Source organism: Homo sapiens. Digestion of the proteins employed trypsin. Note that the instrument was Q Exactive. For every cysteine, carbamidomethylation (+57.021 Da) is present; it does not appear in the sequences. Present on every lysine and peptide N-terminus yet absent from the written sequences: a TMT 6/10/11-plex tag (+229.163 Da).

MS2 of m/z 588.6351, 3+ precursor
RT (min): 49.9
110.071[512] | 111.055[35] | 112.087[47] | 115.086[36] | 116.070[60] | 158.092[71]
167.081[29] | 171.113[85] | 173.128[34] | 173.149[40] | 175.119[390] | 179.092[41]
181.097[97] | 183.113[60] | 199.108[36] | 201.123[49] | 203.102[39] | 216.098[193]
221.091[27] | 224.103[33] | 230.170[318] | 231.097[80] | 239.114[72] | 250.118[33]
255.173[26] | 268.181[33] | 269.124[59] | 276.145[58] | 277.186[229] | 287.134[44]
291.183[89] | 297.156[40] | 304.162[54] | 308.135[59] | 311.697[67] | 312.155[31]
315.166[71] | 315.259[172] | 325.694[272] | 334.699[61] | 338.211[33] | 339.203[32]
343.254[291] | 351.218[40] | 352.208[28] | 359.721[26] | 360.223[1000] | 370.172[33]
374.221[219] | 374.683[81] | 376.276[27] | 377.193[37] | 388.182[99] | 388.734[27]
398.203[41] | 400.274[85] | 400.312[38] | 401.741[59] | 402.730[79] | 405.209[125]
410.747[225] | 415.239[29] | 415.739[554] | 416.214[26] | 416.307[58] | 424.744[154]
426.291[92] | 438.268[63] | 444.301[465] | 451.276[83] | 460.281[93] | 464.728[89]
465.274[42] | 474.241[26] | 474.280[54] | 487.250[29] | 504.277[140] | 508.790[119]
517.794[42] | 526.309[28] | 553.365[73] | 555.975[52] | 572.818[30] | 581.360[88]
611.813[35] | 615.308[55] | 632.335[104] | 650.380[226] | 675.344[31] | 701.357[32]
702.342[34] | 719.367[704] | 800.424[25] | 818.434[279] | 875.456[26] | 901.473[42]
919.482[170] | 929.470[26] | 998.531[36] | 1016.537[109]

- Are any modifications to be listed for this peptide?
  Yes, the peptide bears phosphorylation on S4.

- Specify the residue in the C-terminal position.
  Arginine, i.e. R.

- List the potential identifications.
  1) ITHS[Phospho]PTVSQVTER (near certain)

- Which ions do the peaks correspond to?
  H immonium (110.071) | R-NH3 immonium (112.087) | y1-NH3 (158.092) | int. PT-CO (171.113) | int. TV-CO (173.128) | y1 (175.119) | int. PT-H2O (181.097) | int. TV-H2O (183.113) | int. PT (199.108) | int. TV (201.123) | int. TE-CO (203.102) | int. SQ (216.098) | cleaved tag (230.170) | int. TE (231.097) | int. TH (239.114) | y2-NH3 (287.134) | b3++ (291.183) | int. VSQ-H2O (297.156) | y2 (304.162) | int. VSQ (315.166) | a1 (315.259) | b4-H3PO4++ (325.694) | b1 (343.254) | b5-H3PO4++ (374.221) | b4++ (374.683) | y3-NH3 (388.182) | y3 (405.209) | int. TVSQ (416.214) | a2 (416.307) | b6-H3PO4++ (424.744) | b2-H2O (426.291) | b2 (444.301) | b6-H2O++ (464.728) | b7-H3PO4++ (474.280) | y4-NH3 (487.250) | y4 (504.277) | b8-H3PO4++ (517.794) | a3 (553.365) | prec-H3PO4+++ (555.975) | b3 (581.360) | y11-H3PO4++ (611.813) | y5-NH3 (615.308) | y5 (632.335) | b4-H3PO4 (650.380) | y6-H2O (701.357) | y6-NH3 (702.342) | y6 (719.367) | y7-H2O (800.424) | y7 (818.434) | y8-H2O (901.473) | y8 (919.482) | y9-H2O (998.531) | y9 (1016.537)

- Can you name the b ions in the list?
  b1, b2, b3 and b4.

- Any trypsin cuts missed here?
  Zero missed sites.

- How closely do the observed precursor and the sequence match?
  The computed m/z is 588.6345; the error is therefore +1.0 ppm.

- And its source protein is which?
  Ankyrin-1 (ANK1, P16157), residues 1683 to 1695.